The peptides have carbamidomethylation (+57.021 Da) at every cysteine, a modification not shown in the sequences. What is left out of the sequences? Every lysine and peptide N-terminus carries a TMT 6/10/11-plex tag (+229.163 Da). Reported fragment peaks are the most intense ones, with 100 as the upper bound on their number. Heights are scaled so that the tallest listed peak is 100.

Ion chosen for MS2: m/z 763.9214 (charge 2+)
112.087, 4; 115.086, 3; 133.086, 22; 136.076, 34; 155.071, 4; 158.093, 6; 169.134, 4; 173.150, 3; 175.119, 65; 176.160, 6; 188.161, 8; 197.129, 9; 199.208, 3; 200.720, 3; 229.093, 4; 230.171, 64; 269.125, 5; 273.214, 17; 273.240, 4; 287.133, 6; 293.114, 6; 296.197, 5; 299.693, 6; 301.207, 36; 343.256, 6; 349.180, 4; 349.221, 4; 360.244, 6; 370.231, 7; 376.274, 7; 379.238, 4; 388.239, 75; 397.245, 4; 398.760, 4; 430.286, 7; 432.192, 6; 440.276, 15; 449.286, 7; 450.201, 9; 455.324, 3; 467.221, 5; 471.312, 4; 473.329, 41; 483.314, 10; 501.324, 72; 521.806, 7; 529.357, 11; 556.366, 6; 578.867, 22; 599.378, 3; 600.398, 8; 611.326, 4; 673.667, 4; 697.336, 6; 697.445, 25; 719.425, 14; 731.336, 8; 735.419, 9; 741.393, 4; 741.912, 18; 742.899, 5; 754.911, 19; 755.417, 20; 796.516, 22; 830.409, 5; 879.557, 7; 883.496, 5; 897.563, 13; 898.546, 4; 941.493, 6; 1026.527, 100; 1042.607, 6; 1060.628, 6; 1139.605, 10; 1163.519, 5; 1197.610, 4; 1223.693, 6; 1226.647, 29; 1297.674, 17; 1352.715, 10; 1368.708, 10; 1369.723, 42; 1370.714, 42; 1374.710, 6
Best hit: ASIPVVTYYER
Certainty: high
Modified residues: only the fixed ones | Formula: C68[13C]4H112N15[15N]O20 | Monoisotopic mass: 1525.8343 Da | Bonds covered: 9 of 10 | Organism: Mus musculus | Order not fixed by the main ion series: P4-V5
Fragment ions:
175.119,y(1)
467.221,y(3)
731.336,y(5)
830.409,y(6)
1026.527,y(8)
1139.605,y(9)
1226.647,y(10)
301.207,b(1)
388.239,b(2)
501.324,b(3)
697.445,b(5)
796.516,b(6)
897.563,b(7)
1060.628,b(8)
1223.693,b(9)
1352.715,b(10)
158.093,y(1)-NH3
287.133,y(2)-NH3
450.201,y(3)-NH3
370.231,b(2)-H2O
483.314,b(3)-H2O
879.557,b(7)-H2O
1042.607,b(8)-H2O
273.214,a(1)
360.244,a(2)
473.329,a(3)
754.911,precursor-H2O++
755.417,precursor-NH3++
169.134,internal-PV-CO
197.129,internal-PV
293.114,internal-YE
296.197,internal-PVV
397.245,internal-SIPV
112.087,immonium R-NH3
136.076,immonium Y
230.171,tag ion

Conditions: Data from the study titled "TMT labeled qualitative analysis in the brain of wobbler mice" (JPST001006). Biological source: Mus musculus. The study compares brain proteomes of wobbler mice, a model of amyotrophic lateral sclerosis (ALS), with wild-type littermates. Samples were TMT-labelled, pooled and fractionated at high pH; each run is one fraction of the pooled mixture. Experimental condition: material: brain; tmt mix: wobbler and wild type; fraction: 12. Cleaved with trypsin. Instrument used: Q Exactive.